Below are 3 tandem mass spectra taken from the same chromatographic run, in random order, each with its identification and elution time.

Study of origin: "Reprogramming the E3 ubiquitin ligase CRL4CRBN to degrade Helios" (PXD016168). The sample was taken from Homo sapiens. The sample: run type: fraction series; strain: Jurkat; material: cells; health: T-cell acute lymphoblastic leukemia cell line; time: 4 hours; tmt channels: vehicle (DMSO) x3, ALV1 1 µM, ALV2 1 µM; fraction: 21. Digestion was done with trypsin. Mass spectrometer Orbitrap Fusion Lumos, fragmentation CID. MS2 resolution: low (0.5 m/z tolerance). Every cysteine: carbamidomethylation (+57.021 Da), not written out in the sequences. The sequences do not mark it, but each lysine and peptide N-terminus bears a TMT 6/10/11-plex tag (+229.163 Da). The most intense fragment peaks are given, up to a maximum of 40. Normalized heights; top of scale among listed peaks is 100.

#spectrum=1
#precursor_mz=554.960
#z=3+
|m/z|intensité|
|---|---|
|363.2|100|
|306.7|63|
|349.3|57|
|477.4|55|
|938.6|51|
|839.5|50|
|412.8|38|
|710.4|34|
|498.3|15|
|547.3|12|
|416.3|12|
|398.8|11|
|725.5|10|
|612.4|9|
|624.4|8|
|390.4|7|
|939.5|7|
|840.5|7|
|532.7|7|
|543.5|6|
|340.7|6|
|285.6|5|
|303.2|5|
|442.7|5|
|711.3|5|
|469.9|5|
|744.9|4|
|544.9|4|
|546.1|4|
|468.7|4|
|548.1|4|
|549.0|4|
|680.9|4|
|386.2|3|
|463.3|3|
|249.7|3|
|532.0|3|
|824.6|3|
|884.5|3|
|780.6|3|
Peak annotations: 249.7 is b2²⁺ | 303.2 is y2 | 306.7 is b3²⁺ | 363.2 is b4²⁺ | 412.8 is b5²⁺ | 416.3 is y3 | 469.9 is y7²⁺ | 477.4 is b6²⁺ | 498.3 is b2 | 547.3 is y4 | 612.4 is b3 | 624.4 is b8²⁺ | 680.9 is b9²⁺ | 710.4 is y5 | 711.3 is y5+i | 725.5 is b4 | 744.9 is b10²⁺ | 824.6 is b5 | 839.5 is y6 | 840.5 is y6+i | 938.6 is y7 | 939.5 is y7+i
Leading candidate: MHNIVEYMLQR
Confidence: 99%
Retention time: 141.0 min

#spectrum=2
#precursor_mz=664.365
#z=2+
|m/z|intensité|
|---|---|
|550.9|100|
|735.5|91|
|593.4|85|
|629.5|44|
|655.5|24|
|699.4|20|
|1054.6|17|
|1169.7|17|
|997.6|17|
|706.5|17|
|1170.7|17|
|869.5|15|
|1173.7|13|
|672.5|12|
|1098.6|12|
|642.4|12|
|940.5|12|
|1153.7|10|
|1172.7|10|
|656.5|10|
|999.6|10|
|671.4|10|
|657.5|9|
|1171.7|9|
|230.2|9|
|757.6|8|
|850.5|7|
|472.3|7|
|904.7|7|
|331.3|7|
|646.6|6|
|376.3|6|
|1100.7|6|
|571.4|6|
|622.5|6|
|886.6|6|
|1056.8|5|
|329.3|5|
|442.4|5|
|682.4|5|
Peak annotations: 230.2 is y4²⁺ | 331.3 is b1 | 442.4 is y4-NH3 | 593.4 is b3 | 622.5 is y5 | 655.5 is precursor-H2O²⁺ | 706.5 is b4 | 735.5 is y6 | 850.5 is y7 | 869.5 is b5 | 940.5 is b6 | 997.6 is y8 | 1054.6 is b7 | 1153.7 is b8
Leading candidate: TFDLYANVR
Confidence: 99%
Retention time: 99.0 min

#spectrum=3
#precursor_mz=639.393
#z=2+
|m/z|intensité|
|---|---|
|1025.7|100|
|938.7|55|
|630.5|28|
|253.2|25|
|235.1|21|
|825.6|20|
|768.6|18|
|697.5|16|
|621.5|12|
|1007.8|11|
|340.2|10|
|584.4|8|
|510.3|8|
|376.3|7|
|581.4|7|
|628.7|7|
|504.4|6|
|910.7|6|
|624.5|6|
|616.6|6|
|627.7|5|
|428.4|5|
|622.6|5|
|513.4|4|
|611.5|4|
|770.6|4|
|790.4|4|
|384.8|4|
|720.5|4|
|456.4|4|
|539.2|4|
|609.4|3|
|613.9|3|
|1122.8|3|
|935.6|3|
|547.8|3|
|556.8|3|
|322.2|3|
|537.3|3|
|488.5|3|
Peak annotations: 235.1 is y2-H2O | 253.2 is y2 | 322.2 is y3-H2O | 340.2 is y3 | 428.4 is a2 | 456.4 is b2 | 510.3 is y5 | 581.4 is y6 | 584.4 is b3 | 630.5 is precursor-H2O²⁺ | 697.5 is b4 | 768.6 is b5 | 825.6 is b6 | 910.7 is a7 | 935.6 is y9 | 938.7 is b7 | 1007.8 is b8-H2O | 1025.7 is b8 | 1122.8 is b9
Leading candidate: LLQIAGISPH
Confidence: 99%
Retention time: 147.3 min